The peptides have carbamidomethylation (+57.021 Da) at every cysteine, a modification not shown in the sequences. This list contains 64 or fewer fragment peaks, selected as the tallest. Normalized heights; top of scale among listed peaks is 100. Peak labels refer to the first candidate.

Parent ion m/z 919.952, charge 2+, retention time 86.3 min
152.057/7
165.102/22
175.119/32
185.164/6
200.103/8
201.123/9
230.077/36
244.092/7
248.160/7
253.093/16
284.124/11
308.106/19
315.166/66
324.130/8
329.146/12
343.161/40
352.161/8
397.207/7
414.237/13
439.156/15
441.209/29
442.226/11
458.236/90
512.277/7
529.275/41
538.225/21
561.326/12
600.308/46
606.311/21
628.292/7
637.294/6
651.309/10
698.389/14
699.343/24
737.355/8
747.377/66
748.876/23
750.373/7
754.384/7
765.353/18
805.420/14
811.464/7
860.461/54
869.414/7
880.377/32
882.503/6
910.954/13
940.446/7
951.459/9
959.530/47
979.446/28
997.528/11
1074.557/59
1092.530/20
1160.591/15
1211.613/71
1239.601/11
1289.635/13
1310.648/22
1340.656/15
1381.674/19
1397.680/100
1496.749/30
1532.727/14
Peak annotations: y1 175.119; y4 458.236; y5 529.275; y6 600.308; y7 747.377; y8 860.461; y9 959.530; y10 1074.557; y11 1211.613; y11^2 606.311; y12 1340.656; y13 1397.680; y13^2 699.343; y14 1496.749; y14^2 748.876; y15^2 805.420; b3 230.077; b4 343.161; b5 442.226; b7 628.292; b8 765.353; b9 880.377; b10 979.446; b11 1092.530; b12 1239.601; b13 1310.648; b14 1381.674; y4-NH3 441.209; a4 315.166; a5 414.237; a8 737.355; a10 951.459; precursor-H2O^2 910.954; int(HD) 253.093; int(PGE) 284.124; int(GEH) 324.130; int(HDV) 352.161; int(GEHD) 439.156
ID: GGDIVGEHDVLFAAPGER [0.99]
Calculated mass: 1837.8959 Da
Explained intensity: 81%
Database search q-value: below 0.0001
From protein: 4-hydroxy-tetrahydrodipicolinate reductase (dapB, Q5LLT7)
Stretches of unproven order: G1-D3, P15-E17
Probable second peptide in the scan: FCNEEYDALHAELTK/2 at m/z 920.41, with y2 248.160; b2 308.106; y5 561.326; y7 811.464; y8 882.503; y9 997.528; y10 1160.591; y11 1289.635; y13 1532.727

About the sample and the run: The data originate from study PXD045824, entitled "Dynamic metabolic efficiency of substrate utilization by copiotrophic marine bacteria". Species listed for the study: Alteromonas macleodii and Ruegeria pomeroyi DSS-3. Sample conditions: strain: DSS-3; material: cells; medium: glucose + acetate. Cleaved with trypsin. Instrument for these spectra: Orbitrap Fusion.